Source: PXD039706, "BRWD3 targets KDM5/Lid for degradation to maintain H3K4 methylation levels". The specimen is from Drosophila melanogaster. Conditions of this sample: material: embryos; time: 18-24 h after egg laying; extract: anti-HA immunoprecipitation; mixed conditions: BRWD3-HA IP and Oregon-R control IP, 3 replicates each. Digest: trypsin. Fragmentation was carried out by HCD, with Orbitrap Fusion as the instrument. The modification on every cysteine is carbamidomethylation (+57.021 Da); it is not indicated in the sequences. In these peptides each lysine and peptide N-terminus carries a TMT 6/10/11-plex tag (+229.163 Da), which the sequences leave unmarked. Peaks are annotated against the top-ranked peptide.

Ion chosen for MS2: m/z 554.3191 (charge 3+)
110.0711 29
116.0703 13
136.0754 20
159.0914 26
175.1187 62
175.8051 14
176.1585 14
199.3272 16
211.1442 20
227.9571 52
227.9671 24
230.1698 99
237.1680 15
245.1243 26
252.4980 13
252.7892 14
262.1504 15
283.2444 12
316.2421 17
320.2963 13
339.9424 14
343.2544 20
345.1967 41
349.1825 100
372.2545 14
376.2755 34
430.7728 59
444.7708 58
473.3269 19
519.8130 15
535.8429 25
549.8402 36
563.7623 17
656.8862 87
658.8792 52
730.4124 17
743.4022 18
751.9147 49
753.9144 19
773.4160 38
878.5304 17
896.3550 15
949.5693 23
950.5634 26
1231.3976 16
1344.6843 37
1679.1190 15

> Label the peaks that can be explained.
159.0914 imm(W)
175.1187 y1
230.1698 cleaved tag
245.1243 y2-NH3
262.1504 y2
345.1967 b1
349.1825 y3
444.7708 b3 2+
549.8402 b5 2+
656.8862 b7 2+
658.8792 y9 2+
773.4160 y7

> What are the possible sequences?
1) DWKPIVDSSR (prob. 99%)

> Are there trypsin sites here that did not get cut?
It has none.